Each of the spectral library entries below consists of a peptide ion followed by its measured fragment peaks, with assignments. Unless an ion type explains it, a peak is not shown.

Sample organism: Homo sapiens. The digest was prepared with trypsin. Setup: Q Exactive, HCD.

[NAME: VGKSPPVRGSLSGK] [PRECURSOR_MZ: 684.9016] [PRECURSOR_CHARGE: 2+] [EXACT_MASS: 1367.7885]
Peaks
'129.102': 55 "a2"
'130.086': 3 "y1-NH3"
'147.112': 6 "y1"
'157.097': 2 "b2"
'186.123': 27 "y2-H2O"
'204.134': 8 "y2"
'216.133': 3 "int(KS)"
'273.155': 3 "y3-H2O"
'285.191': 15 "b3"
'291.165': 7 "y3"
'354.213': 5 "b4-H2O"
'372.223': 42 "b4"
'469.275': 1 "b5"
'490.782': 1 "y10-NH3²⁺"
'499.291': 27 "y10²⁺"
'533.802': 2 "y11-H2O²⁺"
'542.807': 10 "y11²⁺"
'548.299': 2 "y6"
'583.338': 1 "b12²⁺"
'606.855': 10 "y12²⁺"
'611.849': 5 "b13²⁺"
'635.365': 16 "y13²⁺"
'675.896': 9 "prec-H2O²⁺"
'704.401': 3 "y7"
'803.471': 1 "y8"
'821.492': 1 "b8"
'900.523': 15 "y9"
'979.564': 7 "y10-H2O"
'980.555': 5 "y10-NH3"
'997.575': 100 "y10"
'1050.638': 3 "a11"
'1066.596': 7 "y11-H2O"
'1078.634': 4 "b11"
'1084.607': 57 "y11"
'1147.655': 4 "b12-H2O"
'1165.666': 3 "b12"
'1222.687': 4 "b13"
'1269.720': 1 "y13"
Confidence: high

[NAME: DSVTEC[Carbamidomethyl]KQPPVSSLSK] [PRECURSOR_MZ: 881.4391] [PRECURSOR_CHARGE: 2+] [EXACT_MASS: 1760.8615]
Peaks
'129.102': 12 "y1-H2O"
'130.086': 3 "y1-NH3"
'147.113': 7 "y1"
'203.066': 4 "b2"
'216.133': 4 "y2-H2O"
'231.097': 2 "int(TE)"
'234.145': 15 "y2"
'284.124': 10 "b3-H2O"
'289.133': 10 "int(C[Carbamidomethyl]K)"
'294.180': 2 "int(PPV)"
'302.133': 5 "b3"
'347.227': 4 "y3"
'385.172': 7 "b4-H2O"
'391.125': 3 "int(TEC[Carbamidomethyl])"
'403.182': 7 "b4"
'417.189': 3 "int(C[Carbamidomethyl]KQ)"
'434.260': 7 "y4"
'514.214': 8 "b5-H2O"
'521.293': 13 "y5"
'532.224': 4 "b5"
'615.829': 4 "y11²⁺"
'620.358': 2 "y6"
'674.240': 3 "b6-H2O"
'692.251': 3 "b6"
'717.413': 9 "y7"
'730.871': 8 "y13²⁺"
'780.405': 4 "y14²⁺"
'796.456': 5 "y8-H2O"
'814.465': 100 "y8"
'820.346': 6 "b7"
'823.921': 5 "y15²⁺"
'872.433': 8 "prec-H2O²⁺"
'924.515': 6 "y9-H2O"
'925.498': 15 "y9-NH3"
'930.397': 12 "b8-H2O"
'942.524': 11 "y9"
'948.407': 41 "b8"
'1045.447': 3 "b9"
'1070.618': 10 "y10"
'1230.649': 15 "y11"
'1241.579': 5 "b11"
'1328.607': 2 "b12"
'1359.692': 7 "y12"
'1415.630': 1 "b13"
'1460.741': 7 "y13"
Confidence: high